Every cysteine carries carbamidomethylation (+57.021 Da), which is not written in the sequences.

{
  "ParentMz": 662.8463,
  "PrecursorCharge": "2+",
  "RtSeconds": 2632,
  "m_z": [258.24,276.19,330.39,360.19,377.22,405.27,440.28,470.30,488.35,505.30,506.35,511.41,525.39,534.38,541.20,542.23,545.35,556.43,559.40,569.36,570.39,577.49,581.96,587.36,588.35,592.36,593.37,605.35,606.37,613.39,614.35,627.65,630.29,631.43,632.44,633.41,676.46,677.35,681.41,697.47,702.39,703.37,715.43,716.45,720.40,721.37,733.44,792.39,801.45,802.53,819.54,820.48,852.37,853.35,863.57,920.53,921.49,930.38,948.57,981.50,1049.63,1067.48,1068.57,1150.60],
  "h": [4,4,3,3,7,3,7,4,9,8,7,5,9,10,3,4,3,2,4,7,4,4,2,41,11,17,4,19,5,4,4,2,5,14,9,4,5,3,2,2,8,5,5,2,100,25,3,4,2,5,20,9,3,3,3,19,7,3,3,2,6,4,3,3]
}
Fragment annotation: [(276.19, "y2"), (505.30, "y4"), (592.36, "y5"), (720.40, "y7"), (819.54, "y8"), (920.53, "y9"), (534.38, "y10 2+"), (405.27, "b4"), (506.35, "b5"), (605.35, "b6"), (676.46, "b7"), (733.44, "b8"), (820.48, "b9"), (948.57, "b10"), (1150.60, "b12"), (360.19, "y3-NH3"), (631.43, "y6-H2O"), (702.39, "y7-H2O"), (801.45, "y8-H2O"), (525.39, "y10-H2O 2+"), (488.35, "b5-H2O"), (587.36, "b6-H2O"), (715.43, "b8-H2O"), (588.35, "b6-H2O isotope"), (593.37, "y5 isotope"), (606.37, "b6 isotope"), (677.35, "b7 isotope"), (716.45, "b8-H2O isotope"), (721.37, "y7 isotope"), (921.49, "y9 isotope")]
Candidate: SGIFTVAGSQTTR
Probability correct: 99%
Modified residues: none; Calculated monoisotopic mass: 1323.6783 Da; Error: -0.2 ppm; Share of listed intensity explained: 74%; Backbone bonds with an ion: 10 of 12; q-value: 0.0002; Protein match: Flagellum-adhesion glycoprotein (TCDM_03244, V5BP43); Location: 102-114; Measured neutral mass: 1323.678 Da; Stretches of unproven order: S1-I3

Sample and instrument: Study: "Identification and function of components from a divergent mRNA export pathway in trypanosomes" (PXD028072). Species: Trypanosoma cruzi Dm28c. Recorded for this sample: strain: Dm28c; genotype: wild type. The proteins had been digested by trypsin. The experiment used LTQ Orbitrap XL ETD as its mass spectrometer. MS2 resolution: low (0.5 m/z tolerance).